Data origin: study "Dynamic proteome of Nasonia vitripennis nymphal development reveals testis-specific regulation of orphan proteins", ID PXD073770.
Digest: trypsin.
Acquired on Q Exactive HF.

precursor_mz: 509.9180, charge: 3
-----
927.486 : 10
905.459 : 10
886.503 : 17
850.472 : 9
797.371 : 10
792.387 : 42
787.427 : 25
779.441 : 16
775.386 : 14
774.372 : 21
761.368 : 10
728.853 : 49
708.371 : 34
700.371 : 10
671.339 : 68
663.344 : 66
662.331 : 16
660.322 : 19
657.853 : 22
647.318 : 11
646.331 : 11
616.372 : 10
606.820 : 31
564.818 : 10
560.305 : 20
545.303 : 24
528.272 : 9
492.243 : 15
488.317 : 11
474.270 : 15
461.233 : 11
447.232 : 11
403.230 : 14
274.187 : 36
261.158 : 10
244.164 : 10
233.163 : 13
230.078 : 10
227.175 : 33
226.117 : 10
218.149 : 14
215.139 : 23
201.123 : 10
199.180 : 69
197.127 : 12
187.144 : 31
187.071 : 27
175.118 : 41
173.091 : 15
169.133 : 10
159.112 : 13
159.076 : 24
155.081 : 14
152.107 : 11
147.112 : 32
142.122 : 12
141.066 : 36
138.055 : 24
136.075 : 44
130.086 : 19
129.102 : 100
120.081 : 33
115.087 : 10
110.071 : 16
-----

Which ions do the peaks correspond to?
175.118  y1
274.187  y2
403.230  y3
474.270  y4
545.303  y5
927.486  y9
606.820  y11++
671.339  y12++
728.853  y13++
187.071  b2
528.272  y5-NH3
662.331  y12-H2O++
159.076  a2

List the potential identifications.
* ADEERPGLDAAEVR [99%]